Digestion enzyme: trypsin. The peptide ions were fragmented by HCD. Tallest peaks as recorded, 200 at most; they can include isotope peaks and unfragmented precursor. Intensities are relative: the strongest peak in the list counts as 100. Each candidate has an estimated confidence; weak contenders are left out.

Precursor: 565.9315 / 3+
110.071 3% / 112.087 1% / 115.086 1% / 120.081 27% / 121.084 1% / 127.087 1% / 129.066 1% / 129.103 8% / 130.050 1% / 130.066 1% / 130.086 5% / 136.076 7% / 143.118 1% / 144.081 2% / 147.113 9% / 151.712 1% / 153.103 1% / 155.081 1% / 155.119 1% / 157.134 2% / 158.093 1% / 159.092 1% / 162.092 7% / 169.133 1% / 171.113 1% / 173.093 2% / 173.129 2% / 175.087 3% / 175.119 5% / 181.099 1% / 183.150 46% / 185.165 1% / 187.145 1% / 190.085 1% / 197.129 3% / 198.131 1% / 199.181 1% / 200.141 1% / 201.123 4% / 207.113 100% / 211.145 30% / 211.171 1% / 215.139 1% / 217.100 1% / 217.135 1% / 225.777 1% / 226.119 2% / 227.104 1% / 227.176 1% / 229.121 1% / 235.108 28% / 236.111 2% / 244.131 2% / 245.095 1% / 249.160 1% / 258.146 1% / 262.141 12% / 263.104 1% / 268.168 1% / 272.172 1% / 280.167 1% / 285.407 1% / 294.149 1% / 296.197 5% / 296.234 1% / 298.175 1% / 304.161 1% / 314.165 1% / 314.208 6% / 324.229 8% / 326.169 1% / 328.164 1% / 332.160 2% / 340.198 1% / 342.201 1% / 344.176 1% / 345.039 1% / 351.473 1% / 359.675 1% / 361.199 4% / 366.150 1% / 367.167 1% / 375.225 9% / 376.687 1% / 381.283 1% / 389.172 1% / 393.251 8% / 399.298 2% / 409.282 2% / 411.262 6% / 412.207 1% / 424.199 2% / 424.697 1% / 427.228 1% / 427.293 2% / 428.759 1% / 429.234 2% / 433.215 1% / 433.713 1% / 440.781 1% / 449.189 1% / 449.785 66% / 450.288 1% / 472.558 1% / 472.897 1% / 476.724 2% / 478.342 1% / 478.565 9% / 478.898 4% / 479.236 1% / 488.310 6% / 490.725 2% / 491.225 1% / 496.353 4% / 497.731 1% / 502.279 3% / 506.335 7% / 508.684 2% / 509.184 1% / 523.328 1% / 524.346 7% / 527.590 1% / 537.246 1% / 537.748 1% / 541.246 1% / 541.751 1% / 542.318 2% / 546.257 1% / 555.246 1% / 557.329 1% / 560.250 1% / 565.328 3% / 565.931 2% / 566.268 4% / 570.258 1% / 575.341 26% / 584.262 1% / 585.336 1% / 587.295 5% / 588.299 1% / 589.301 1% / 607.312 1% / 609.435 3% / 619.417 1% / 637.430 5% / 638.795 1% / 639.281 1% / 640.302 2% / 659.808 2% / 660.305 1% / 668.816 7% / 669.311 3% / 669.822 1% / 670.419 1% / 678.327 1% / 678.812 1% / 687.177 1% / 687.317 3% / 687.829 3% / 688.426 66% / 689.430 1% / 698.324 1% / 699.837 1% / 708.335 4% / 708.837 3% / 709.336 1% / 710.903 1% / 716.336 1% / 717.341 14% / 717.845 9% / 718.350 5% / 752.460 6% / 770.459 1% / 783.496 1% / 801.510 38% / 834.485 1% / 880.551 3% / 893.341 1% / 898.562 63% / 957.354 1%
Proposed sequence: LLSLPLDMNADQSM(+15.99)M selected as M+1 (prob. 40%) or DFPGLVIAEEPEWR + a potassium ion in place of a proton (+37.956 Da) (site open) (prob. 20%)
What each peak is (first sequence):
- 227.18: b2
- 314.21: b3
- 427.29: b4
- 524.35: b5
- 637.43: b6
- 752.46: b7
- 296.20: b3-18
- 409.28: b4-18
- 506.34: b5-18
- 619.42: b6-18
- 199.18: a2
- 399.30: a4
- 496.35: a5
- 609.44: a6